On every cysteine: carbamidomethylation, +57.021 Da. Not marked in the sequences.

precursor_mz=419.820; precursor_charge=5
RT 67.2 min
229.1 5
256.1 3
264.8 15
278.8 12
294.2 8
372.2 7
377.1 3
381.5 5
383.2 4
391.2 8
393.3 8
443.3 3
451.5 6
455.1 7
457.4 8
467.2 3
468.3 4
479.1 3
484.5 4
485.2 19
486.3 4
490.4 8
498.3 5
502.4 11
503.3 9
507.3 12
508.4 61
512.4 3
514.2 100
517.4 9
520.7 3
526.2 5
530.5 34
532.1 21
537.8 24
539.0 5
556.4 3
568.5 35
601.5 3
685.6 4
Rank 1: DKQLAAVFHTHGGPENVKF
Estimated probability: 99%
Modified residues: none
Molecular formula: C95H143N27O27
Calculated mass: 2094.0647 Da
Matched intensity: 59%
Cleavages seen: 8 of 18
Neutral mass: 2094.064 Da
Specificity: one end was not made by the enzyme
Fragment annotation: y2 (294.2) | y3 (393.3) | y4 (507.3) | y12^2 (685.6) | y12^3 (457.4) | y13^3 (490.4) | y14^3 (514.2) | y15^3 (537.8) | b3 (372.2) | b4 (485.2) | b5^2 (278.8) | b15^3 (530.5) | b16^3 (568.5) | b4-H2O (467.2) | b4-NH3 (468.3) | b4 isotope (486.3)

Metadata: Source species: Schizosaccharomyces pombe OY26. Recorded for this sample: strain: oy26; material: whole cell lysate; extract: in-gel digest with AspN. Proteins were digested with Asp-N. The measurements used LTQ Orbitrap Elite as the mass spectrometer and CID for fragmentation. The fragment scans are low resolution (about ±0.5 m/z).